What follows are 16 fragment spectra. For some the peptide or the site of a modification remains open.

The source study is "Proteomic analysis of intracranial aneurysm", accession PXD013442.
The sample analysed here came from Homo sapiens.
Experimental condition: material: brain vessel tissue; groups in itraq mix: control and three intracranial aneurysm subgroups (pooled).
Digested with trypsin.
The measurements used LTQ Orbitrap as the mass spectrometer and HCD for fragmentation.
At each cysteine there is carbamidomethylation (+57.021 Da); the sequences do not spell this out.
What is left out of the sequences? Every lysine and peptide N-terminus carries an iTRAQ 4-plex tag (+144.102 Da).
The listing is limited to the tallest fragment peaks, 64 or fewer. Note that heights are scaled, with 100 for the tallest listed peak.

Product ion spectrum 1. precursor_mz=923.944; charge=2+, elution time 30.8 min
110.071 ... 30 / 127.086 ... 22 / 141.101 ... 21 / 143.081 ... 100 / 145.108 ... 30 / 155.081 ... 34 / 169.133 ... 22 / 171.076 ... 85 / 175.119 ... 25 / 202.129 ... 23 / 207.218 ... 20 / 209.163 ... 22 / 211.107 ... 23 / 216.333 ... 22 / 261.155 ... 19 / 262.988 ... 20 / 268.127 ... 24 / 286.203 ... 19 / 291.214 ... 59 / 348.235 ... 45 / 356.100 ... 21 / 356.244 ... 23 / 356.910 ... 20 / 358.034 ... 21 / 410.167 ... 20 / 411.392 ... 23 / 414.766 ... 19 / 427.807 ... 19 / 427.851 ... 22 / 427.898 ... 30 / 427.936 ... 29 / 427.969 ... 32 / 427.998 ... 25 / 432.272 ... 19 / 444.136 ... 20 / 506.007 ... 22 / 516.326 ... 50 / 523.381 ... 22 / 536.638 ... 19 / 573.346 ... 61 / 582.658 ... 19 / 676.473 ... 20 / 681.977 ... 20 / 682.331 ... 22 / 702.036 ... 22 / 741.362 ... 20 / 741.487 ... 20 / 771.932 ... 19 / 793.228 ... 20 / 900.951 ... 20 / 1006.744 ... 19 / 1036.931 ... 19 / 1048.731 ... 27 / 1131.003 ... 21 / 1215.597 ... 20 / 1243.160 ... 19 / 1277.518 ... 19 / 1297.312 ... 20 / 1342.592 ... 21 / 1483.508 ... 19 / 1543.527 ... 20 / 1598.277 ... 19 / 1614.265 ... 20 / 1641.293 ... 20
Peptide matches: not identified

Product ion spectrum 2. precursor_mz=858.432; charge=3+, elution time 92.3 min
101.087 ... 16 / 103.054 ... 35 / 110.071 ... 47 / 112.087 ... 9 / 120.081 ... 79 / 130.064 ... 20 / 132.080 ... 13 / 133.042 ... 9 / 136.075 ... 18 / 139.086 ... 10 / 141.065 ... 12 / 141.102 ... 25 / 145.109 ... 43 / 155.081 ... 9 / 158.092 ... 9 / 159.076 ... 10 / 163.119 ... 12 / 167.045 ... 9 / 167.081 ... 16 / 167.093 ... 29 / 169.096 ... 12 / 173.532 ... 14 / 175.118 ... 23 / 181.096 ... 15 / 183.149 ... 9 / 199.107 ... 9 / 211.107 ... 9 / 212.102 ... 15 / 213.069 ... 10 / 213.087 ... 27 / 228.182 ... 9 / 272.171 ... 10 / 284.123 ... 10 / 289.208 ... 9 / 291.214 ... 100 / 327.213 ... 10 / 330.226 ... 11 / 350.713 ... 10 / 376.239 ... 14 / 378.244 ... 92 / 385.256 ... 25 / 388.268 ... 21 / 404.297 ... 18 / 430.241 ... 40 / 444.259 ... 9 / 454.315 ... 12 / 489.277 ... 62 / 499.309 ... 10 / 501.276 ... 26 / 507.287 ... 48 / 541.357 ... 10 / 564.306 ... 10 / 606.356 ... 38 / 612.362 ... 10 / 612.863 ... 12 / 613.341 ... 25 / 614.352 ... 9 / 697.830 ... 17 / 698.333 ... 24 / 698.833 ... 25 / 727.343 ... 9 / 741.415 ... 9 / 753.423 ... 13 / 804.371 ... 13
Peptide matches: no peptide assigned

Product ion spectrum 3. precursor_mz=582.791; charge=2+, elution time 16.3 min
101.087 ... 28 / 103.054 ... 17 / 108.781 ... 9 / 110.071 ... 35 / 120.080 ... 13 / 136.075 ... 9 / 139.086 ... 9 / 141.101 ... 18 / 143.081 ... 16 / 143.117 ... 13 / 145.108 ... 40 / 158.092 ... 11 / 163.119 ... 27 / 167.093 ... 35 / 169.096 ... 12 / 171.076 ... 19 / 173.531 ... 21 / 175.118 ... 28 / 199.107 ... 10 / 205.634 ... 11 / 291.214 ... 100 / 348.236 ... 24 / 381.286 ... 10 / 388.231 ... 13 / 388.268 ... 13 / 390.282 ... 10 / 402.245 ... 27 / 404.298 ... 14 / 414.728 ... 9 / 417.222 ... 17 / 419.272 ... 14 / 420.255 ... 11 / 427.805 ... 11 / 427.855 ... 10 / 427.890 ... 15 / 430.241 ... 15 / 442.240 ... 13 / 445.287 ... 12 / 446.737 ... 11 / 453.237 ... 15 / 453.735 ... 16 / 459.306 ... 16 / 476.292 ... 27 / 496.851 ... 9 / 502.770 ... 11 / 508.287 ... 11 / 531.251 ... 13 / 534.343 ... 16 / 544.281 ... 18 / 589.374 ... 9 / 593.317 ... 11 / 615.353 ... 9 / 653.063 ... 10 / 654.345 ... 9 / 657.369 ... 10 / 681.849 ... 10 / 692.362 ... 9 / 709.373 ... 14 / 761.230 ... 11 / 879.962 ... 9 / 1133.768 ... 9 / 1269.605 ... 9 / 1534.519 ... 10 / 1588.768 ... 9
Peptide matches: unknown

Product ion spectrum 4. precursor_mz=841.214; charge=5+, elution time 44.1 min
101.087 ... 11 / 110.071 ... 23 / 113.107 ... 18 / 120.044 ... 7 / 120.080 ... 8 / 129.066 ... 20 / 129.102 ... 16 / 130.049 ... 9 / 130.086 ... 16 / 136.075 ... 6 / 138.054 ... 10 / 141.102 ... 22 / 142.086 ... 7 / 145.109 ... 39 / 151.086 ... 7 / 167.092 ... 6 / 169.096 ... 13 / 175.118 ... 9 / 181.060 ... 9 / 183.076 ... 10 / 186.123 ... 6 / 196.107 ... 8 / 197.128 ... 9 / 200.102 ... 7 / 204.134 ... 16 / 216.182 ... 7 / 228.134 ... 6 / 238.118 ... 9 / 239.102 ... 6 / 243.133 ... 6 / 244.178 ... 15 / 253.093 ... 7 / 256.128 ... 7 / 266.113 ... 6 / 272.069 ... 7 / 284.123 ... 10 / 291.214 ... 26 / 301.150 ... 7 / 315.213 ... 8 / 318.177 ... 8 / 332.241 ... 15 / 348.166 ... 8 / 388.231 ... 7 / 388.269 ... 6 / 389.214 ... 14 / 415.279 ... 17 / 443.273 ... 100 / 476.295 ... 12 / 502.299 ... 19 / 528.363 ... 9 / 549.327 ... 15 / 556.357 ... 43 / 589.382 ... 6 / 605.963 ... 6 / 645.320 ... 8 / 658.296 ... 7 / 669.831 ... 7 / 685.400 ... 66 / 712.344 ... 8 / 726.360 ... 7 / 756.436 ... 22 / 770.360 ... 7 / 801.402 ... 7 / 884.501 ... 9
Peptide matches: no peptide assigned

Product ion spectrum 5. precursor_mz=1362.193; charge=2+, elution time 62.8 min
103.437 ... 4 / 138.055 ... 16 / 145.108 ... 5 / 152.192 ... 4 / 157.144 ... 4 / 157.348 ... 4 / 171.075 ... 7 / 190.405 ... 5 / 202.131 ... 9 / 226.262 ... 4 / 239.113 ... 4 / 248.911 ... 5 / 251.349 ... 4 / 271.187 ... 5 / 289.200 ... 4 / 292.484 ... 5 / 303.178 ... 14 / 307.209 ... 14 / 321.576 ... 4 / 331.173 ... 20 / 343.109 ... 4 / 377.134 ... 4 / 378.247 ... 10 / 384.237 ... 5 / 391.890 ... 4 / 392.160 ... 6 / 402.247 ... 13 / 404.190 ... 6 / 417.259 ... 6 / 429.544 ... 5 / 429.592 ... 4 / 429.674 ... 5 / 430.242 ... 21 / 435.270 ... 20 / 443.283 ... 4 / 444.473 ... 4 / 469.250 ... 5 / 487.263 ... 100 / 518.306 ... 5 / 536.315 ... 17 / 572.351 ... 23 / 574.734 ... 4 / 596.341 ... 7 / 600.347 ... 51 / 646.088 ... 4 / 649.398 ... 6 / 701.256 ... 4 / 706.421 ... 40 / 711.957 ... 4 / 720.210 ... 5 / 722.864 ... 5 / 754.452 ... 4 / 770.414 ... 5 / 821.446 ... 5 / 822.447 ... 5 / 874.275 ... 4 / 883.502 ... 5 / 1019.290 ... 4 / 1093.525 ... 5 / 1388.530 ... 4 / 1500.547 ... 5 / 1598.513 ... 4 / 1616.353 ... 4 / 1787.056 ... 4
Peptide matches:
* GEVGAPGSKGEAGPTGPMGAMGPLGPR	0.60
Peak assignments: b4 = 487.263; b3 = 430.242; b2 = 331.173; a2 = 303.178; a3 = 402.247; b1 = 202.131; int. GSK = 417.259; tag ion = 145.108; b4-H2O = 469.250

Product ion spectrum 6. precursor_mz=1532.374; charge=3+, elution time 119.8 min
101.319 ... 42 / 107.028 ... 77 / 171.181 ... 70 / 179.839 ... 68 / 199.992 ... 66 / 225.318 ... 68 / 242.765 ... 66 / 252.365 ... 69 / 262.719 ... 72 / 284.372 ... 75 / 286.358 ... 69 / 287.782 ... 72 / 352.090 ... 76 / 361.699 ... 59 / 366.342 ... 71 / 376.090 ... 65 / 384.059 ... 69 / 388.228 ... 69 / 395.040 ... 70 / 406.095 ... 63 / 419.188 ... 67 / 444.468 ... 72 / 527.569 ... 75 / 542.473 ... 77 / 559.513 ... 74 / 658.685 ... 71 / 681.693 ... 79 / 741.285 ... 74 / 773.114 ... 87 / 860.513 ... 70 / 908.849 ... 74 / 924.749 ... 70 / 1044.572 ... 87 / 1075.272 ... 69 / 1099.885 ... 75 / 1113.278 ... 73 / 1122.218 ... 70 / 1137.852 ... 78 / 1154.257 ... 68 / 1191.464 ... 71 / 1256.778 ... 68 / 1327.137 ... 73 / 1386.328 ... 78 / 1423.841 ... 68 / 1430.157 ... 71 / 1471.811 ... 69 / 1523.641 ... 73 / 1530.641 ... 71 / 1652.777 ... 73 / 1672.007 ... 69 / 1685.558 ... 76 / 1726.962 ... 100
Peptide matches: no confident match

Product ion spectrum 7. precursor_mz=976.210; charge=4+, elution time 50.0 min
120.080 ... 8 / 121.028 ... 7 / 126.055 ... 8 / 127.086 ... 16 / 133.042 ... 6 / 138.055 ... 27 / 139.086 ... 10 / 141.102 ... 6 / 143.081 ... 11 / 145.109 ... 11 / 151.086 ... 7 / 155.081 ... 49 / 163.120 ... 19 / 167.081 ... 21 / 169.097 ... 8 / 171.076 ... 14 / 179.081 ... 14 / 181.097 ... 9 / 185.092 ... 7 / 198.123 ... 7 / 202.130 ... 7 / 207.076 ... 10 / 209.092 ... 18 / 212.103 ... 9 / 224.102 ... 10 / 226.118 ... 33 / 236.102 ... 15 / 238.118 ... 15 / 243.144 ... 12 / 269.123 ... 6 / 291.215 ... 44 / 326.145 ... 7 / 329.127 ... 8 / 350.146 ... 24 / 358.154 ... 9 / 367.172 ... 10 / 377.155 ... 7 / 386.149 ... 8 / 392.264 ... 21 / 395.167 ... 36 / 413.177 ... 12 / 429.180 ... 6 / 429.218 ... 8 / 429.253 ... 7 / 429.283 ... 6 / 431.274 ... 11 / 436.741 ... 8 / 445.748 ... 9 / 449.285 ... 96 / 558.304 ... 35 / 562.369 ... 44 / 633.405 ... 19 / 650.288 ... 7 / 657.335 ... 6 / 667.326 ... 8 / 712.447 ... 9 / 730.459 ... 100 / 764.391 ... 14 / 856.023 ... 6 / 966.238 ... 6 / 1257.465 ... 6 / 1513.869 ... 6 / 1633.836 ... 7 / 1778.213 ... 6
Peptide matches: no reliable match

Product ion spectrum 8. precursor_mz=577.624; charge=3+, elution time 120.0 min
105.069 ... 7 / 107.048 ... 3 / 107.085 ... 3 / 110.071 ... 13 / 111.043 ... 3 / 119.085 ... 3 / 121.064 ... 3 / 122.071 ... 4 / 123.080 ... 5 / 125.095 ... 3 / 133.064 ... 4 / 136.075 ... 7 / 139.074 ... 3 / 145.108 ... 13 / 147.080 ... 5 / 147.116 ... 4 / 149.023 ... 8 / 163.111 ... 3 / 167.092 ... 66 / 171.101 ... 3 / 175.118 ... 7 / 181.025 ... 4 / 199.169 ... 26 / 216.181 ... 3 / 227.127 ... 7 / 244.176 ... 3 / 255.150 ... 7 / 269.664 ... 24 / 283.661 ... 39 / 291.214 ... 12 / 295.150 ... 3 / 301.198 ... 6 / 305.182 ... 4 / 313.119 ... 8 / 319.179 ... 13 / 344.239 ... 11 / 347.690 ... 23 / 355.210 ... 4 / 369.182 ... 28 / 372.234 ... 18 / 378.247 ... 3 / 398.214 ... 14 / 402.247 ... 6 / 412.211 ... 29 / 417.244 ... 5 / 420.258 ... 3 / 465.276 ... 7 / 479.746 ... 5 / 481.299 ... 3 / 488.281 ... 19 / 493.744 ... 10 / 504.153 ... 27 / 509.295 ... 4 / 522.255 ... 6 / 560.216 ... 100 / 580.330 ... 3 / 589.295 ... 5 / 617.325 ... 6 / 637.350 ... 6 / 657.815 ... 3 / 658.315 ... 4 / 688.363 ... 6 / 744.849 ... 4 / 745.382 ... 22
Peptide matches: unassigned

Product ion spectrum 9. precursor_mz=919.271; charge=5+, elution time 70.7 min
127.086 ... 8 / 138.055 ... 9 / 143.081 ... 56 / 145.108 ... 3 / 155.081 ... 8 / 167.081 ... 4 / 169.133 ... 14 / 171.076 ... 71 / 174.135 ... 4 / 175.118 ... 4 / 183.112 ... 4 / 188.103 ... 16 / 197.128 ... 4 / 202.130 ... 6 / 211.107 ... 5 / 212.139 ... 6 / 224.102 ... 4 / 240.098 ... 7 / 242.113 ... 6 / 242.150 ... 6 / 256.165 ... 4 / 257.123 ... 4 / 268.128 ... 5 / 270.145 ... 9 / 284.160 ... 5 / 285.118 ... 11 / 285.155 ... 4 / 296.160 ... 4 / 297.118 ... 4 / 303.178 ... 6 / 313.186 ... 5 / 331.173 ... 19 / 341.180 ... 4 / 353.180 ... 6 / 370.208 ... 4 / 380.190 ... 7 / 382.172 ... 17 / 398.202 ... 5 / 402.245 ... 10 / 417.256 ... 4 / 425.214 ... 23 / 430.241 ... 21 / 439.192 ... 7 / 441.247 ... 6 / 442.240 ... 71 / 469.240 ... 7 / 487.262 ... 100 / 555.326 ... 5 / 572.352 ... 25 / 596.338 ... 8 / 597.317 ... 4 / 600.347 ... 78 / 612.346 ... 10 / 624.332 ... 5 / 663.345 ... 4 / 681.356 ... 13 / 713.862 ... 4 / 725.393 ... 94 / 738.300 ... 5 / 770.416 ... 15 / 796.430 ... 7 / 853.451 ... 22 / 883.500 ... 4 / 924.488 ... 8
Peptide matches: no reliable match

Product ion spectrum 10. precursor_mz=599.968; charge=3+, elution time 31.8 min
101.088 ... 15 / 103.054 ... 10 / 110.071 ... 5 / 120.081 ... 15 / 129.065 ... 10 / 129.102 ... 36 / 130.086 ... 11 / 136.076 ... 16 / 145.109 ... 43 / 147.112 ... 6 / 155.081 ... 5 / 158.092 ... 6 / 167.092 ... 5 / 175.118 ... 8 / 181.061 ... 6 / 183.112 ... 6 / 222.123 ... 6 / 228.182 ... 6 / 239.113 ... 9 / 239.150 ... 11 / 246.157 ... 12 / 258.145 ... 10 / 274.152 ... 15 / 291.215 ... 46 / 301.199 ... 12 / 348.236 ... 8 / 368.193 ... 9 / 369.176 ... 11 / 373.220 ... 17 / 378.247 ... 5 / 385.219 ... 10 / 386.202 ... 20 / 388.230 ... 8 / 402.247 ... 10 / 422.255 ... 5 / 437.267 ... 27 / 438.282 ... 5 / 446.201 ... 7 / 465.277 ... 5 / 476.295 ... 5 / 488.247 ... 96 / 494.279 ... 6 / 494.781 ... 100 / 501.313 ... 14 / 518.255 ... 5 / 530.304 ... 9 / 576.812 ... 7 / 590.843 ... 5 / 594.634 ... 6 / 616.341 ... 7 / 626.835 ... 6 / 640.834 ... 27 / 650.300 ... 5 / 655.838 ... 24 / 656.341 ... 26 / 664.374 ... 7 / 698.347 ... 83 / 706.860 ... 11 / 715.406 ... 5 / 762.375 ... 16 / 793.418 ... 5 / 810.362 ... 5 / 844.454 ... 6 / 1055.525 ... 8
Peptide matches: unidentified

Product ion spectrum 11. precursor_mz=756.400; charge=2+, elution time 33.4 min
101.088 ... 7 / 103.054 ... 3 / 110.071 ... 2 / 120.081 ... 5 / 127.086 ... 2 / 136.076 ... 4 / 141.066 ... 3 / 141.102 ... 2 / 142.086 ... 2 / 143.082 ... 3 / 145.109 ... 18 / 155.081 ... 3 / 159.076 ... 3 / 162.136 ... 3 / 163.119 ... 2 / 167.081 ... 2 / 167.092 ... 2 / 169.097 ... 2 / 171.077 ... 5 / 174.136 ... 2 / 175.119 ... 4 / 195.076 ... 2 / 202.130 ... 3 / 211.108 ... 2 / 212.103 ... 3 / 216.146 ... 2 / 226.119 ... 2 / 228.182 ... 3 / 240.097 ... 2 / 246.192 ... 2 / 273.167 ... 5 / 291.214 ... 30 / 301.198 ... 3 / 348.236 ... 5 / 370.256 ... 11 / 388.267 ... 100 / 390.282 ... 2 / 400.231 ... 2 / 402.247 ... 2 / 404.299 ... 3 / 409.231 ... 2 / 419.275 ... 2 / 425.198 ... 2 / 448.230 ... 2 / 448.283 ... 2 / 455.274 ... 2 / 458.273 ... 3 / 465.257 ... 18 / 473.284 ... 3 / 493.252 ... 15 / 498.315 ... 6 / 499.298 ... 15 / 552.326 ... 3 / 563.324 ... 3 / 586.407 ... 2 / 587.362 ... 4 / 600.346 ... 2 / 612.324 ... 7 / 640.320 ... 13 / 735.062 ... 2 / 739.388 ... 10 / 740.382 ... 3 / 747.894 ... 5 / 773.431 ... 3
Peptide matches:
* LAEFQTDSQGK	0.35
Peak assignments: y1 = 291.214; tag ion = 145.109; imm. F = 120.081; p-NH3 2+ = 747.894; y2 = 348.236; y4 = 563.324; b3 = 458.273

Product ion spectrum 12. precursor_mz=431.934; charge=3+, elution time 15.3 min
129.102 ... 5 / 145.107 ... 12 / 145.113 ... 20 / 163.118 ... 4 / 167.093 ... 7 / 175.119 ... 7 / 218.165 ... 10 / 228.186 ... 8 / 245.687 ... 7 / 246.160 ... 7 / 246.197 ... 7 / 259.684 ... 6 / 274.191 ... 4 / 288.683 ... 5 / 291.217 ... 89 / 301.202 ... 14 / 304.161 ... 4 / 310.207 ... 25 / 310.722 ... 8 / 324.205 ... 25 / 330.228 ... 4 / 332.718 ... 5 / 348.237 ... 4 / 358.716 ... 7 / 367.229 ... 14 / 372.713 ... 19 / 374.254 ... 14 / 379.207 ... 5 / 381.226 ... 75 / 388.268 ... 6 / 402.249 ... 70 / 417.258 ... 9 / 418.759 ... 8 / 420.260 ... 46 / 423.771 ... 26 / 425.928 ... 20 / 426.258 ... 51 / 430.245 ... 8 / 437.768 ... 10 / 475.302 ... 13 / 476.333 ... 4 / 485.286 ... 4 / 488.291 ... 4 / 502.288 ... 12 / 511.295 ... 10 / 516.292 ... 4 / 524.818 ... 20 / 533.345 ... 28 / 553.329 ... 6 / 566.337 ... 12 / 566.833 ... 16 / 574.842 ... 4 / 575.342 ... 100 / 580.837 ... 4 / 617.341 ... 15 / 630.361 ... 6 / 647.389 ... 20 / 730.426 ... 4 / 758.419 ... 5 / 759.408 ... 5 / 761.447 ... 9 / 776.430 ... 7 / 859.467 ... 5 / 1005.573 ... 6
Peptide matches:
* TKENLEK	0.85
Peak assignments: y1 = 291.217; b4 2+ = 381.226; y2-H2O = 402.249; p-NH3 3+ = 426.258; y2 = 420.260; y3 = 533.345; b3 2+ = 324.205; y6 2+ = 524.818; p-H2O 3+ = 425.928; b4-NH3 2+ = 372.713; b6 2+ = 502.288; b5 2+ = 437.768; a1 = 218.165; b4 = 761.447; y5 = 776.430; b1 = 246.160; b2 2+ = 259.684; y4-NH3 = 630.361; y5-H2O = 758.419; y5-NH3 = 759.408; y1-NH3 = 274.191; int. KEN = 516.292

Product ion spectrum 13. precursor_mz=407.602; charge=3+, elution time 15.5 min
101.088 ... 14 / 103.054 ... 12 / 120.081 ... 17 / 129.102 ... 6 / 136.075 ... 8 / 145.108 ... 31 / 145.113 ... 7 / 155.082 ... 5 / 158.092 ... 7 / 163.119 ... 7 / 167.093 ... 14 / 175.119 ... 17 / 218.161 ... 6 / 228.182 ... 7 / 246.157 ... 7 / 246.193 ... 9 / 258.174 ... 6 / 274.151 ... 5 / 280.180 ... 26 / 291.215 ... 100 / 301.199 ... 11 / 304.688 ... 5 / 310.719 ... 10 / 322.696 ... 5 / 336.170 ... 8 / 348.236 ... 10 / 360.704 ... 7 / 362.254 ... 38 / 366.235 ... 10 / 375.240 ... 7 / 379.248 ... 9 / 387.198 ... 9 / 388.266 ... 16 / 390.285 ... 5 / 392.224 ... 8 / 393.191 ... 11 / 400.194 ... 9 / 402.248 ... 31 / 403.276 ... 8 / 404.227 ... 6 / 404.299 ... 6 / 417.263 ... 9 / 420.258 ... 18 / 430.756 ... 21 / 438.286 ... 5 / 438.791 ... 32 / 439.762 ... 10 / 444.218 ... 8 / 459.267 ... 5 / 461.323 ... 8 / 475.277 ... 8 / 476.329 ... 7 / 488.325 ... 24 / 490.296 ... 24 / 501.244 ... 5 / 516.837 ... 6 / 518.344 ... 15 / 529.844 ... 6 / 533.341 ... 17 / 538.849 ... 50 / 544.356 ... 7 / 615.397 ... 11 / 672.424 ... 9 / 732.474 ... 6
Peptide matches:
* TVAKLEK	0.95
Peak assignments: y1 = 291.215; y5 2+ = 438.791; tag ion = 145.108; y2-H2O = 402.248; y6 2+ = 488.325; y2 = 420.258; y3 = 533.341; a3 = 388.266; y4 2+ = 403.276; b1 = 246.157; a1 = 218.161

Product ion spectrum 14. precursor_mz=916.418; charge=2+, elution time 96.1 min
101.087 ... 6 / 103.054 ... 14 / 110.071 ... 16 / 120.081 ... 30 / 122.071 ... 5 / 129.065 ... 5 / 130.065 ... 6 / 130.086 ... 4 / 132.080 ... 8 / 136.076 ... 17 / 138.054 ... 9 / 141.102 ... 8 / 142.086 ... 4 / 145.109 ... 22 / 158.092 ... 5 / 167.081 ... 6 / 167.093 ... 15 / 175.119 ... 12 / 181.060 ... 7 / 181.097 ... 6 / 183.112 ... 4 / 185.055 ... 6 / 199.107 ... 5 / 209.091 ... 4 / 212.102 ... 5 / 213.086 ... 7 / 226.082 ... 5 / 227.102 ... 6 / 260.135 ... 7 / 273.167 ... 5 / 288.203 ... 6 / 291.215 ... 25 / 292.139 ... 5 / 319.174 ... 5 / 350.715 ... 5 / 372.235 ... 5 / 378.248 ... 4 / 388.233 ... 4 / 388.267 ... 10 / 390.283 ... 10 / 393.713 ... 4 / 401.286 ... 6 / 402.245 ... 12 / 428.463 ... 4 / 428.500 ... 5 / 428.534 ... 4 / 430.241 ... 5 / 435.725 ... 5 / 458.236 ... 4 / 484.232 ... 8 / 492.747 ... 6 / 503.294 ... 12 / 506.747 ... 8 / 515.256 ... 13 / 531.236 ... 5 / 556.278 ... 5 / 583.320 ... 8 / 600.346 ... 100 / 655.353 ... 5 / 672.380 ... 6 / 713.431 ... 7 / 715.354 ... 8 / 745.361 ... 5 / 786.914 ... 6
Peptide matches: unassigned

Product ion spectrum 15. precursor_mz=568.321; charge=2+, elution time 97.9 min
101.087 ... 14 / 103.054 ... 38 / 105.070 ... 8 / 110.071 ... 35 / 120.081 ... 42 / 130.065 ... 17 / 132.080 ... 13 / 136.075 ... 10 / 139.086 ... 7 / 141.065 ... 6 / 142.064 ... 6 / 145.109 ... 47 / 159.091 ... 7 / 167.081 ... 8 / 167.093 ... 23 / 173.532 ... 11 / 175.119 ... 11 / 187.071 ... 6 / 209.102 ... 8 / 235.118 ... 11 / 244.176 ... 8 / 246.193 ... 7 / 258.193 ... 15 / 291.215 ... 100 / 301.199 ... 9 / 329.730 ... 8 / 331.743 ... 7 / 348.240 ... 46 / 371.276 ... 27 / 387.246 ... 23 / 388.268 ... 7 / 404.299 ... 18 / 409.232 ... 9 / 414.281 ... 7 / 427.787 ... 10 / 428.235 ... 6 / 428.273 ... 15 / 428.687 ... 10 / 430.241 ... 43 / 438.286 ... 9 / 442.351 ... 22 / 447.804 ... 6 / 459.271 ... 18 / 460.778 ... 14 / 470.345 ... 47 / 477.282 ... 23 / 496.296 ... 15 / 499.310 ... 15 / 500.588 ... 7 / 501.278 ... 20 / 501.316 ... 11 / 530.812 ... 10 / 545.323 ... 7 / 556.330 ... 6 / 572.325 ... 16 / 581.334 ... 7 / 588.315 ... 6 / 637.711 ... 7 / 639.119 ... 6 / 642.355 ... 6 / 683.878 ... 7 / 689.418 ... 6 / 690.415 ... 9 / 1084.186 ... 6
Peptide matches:
* VGEAALCK	0.75
Peak assignments: y1 = 291.215; tag ion = 145.109; b3 = 430.241; b4 = 501.278; b2 = 301.199; b1 = 244.176

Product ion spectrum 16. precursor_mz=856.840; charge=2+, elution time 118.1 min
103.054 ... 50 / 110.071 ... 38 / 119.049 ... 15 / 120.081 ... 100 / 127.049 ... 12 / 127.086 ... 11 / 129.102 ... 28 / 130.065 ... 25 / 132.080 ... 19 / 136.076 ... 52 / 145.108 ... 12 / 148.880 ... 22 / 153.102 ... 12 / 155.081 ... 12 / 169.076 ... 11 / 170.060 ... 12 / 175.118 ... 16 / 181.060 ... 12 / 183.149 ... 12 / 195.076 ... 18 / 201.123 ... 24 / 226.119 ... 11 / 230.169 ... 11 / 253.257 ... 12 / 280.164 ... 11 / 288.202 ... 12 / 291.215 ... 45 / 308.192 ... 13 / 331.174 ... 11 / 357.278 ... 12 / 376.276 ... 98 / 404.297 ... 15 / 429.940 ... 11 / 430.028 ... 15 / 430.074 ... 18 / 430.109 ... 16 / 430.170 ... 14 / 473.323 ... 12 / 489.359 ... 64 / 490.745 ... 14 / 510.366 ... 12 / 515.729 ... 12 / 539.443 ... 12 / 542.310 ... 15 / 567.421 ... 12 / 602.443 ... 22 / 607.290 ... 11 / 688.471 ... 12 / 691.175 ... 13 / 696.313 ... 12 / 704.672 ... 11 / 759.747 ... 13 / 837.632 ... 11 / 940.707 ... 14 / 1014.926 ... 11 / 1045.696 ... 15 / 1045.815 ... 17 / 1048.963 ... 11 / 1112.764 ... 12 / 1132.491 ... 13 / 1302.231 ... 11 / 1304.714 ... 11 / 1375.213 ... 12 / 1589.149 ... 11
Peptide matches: no peptide assigned